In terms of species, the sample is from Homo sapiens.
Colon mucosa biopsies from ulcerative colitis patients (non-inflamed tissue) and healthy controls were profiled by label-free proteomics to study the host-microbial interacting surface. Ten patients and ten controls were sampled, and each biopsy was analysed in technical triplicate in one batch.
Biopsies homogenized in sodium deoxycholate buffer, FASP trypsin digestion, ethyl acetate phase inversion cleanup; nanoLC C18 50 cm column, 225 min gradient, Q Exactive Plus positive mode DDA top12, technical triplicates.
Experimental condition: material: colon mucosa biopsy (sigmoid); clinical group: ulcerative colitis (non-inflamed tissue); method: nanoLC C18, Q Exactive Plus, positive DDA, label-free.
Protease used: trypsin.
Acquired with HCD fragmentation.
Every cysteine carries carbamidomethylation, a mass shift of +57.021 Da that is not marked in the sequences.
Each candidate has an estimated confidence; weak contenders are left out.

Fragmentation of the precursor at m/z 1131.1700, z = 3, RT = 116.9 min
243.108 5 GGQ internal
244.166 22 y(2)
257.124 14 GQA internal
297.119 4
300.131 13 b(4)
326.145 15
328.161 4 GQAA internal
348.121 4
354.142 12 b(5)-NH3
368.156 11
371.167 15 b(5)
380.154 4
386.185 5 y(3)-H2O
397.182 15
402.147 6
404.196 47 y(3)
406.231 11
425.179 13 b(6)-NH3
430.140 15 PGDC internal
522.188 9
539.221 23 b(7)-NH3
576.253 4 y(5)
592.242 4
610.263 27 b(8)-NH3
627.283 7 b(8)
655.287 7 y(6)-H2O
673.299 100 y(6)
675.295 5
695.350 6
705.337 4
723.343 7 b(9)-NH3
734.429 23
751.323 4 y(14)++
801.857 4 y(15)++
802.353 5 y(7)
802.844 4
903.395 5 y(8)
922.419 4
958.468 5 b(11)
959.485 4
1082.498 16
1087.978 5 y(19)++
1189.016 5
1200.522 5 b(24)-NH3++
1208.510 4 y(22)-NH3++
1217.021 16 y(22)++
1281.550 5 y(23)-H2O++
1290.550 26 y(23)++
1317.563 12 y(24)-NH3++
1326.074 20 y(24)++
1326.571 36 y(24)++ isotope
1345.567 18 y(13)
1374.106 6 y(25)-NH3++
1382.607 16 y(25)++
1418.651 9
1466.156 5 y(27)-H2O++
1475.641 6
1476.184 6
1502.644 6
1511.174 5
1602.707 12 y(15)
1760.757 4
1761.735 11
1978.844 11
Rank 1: GGGQAANALAFGNSWQEETRPGCGATEPGDCPK selected as M+1
Match confidence: moderate, 70%
Alternative assignments: GGGQAAN[+0.9840]ALAFGNSWQEETRPGCGATEPGDCPK, very weak, 20%
A deamidated peptide is hard to tell from a heavier isotope of the unmodified one.
From protein: IgGFc-binding protein (FCGBP, Q9Y6R7)
Residues: 1018-1050
Species: Homo sapiens